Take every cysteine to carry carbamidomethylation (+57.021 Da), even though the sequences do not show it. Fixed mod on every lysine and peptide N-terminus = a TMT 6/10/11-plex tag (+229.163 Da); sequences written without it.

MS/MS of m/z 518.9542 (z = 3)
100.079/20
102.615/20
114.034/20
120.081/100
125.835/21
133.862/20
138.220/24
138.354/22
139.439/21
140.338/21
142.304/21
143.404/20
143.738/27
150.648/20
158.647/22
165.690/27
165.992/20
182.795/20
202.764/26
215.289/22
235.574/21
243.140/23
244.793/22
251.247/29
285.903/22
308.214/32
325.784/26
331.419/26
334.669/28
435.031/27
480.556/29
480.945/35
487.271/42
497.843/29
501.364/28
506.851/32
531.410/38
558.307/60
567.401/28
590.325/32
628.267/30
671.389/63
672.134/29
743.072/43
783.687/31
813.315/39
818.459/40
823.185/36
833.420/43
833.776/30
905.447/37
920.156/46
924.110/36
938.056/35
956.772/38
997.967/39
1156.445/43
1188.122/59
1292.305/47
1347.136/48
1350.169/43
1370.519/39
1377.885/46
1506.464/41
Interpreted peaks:
* 120.081 = imm. F
* 487.271 = b2
* 558.307 = b3
* 590.325 = y6
* 671.389 = b4
* 818.459 = b5
Top hit: QEAIFFVAGTSR [90%]
PTMs: only the fixed ones | Formula: C68[13C]4H112N17[15N]O20 | Theoretical neutral mass: 1553.8405 Da | Error: +0.2 ppm | Share of listed intensity explained: 16% | Bonds covered: 5 of 11 | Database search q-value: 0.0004 | Order not fixed by the main ion series: Q1-E2, V7-R12

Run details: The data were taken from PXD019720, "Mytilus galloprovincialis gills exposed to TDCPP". Organism: Mytilus galloprovincialis. enzyme=trypsin. MS/MS acquired on LTQ Orbitrap Elite.